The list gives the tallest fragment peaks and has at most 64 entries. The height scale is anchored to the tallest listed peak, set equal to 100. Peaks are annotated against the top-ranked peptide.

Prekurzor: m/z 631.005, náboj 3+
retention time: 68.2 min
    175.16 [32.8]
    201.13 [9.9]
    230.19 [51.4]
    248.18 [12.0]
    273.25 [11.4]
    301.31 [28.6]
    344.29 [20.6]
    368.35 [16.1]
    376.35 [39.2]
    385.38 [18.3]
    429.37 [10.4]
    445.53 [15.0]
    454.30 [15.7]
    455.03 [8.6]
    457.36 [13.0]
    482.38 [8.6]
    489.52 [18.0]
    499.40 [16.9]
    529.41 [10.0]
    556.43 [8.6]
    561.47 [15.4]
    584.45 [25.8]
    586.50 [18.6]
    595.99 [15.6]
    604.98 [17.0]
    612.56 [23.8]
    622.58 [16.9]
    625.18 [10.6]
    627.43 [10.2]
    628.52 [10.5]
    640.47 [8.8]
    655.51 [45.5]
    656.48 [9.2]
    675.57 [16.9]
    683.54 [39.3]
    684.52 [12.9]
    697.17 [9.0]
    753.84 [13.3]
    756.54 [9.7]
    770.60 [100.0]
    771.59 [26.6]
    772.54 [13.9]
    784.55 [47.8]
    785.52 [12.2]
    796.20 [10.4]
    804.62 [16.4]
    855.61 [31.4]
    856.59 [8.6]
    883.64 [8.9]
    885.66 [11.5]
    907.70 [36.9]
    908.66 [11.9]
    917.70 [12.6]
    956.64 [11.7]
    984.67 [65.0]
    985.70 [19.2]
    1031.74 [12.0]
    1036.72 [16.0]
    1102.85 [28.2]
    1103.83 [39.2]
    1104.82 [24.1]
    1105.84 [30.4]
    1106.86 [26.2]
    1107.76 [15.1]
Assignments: y1+ at 175.16, a1+ at 273.25, b1+ at 301.31, y3-NH3+ at 368.35, y3+ at 385.38, y8++ at 454.30, y4-NH3+ at 482.38, y4+ at 499.40, a3+ at 556.43, b8++ at 561.47, b3+ at 584.45, b9-H2O++ at 595.99, b9++ at 604.98, y5+ at 612.56, parent-H2O+++ at 625.18, b10++ at 640.47, b4+ at 655.51, b4+ isotope at 656.48, y6+ at 683.54, y6+ isotope at 684.52, b11++ at 697.17, a5+ at 756.54, y7+ at 770.60, y7+ isotope at 771.59, b5+ at 784.55, b5+ isotope at 785.52, y14++ at 796.20, b6+ at 855.61, b6+ isotope at 856.59, y8+ at 907.70, y8+ isotope at 908.66, b7+ at 984.67, b7+ isotope at 985.70, y9+ at 1036.72
Ranked matches:
* [TMT6plex]-APWAEAEHSALNPLR: 99%
Chemical formula: C82[13C]4H132N23[15N]O24
Intensity explained: 59%
Bonds covered: 12 of 14
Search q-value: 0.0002
Species: Homo sapiens
Neutral mass: 1889.993 Da

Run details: Species sampled: Homo sapiens. The protein sample was treated with trypsin for digestion. MS/MS on Orbitrap Fusion, fragmentation by HCD. Fragment masses are of low resolution, good to about 0.5 m/z.